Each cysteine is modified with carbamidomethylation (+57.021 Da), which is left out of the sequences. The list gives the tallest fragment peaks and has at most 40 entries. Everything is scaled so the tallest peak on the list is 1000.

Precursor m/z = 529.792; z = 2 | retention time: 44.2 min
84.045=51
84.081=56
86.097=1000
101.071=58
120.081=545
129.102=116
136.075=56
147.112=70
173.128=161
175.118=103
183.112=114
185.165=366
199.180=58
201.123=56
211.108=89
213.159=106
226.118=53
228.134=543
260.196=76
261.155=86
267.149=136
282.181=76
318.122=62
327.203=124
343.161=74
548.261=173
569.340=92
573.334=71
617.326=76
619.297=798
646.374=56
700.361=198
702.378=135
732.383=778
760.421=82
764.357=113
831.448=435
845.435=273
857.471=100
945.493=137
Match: LNVLANVCR (very high, 99%)
PTMs: only the fixed ones | Chemical formula: C44H79N15O13S | Protein: 2-oxoglutarate dehydrogenase complex component E1 (A0A3Q0KF78) | Position in protein: 298-306 | Protein's organism: Schistosoma mansoni
Peak labels: 86.097 [immonium L/I], 619.297 [y5], 732.383 [y6], 228.134 [b2], 831.448 [y7], 185.165 [int(VL-CO)], 548.261 [y4], 945.493 [y8], 327.203 [b3], 213.159 [int(VL)], 175.118 [y1], 211.108 [b2-NH3], 318.122 [y2-NH3]

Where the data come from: The sample comes from Schistosoma mansoni. Conditions of this sample: material: esophageal fragment of adult worm; time: adult, 45 days after mouse infection. Digestion protease: trypsin. Note that the instrument was Q Exactive HF.